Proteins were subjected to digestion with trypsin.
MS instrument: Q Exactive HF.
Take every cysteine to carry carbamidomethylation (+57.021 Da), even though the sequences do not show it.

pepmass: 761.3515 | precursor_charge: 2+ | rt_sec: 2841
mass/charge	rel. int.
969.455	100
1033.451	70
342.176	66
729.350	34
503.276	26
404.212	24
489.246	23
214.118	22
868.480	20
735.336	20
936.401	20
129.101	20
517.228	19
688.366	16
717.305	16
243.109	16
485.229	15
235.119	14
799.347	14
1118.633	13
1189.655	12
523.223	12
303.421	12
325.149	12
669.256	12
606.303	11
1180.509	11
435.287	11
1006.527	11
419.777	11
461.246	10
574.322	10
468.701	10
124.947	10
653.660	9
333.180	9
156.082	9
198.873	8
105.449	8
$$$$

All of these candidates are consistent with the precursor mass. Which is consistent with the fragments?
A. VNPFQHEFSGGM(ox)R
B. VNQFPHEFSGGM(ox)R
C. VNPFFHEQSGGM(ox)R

Best fit: B
Matched b and y ions stand at 5 for A, 10 for B and 2 for C.

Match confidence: 0.99
Assigned peaks:
y5: 523.223
y7 +EF: 799.347
y8 +H: 936.401
y8++: 468.701
y9 +P: 1033.451
y9++: 517.228
y10 +F: 1180.509
b2 +VN: 214.118
b3 +Q: 342.176
b4 +F: 489.246
y7-CH4SO: 735.336
y9-CH4SO: 969.455
y9-CH4SO++: 485.229
b3-NH3: 325.149
a4: 461.246
precursor-CH4SO++: 729.350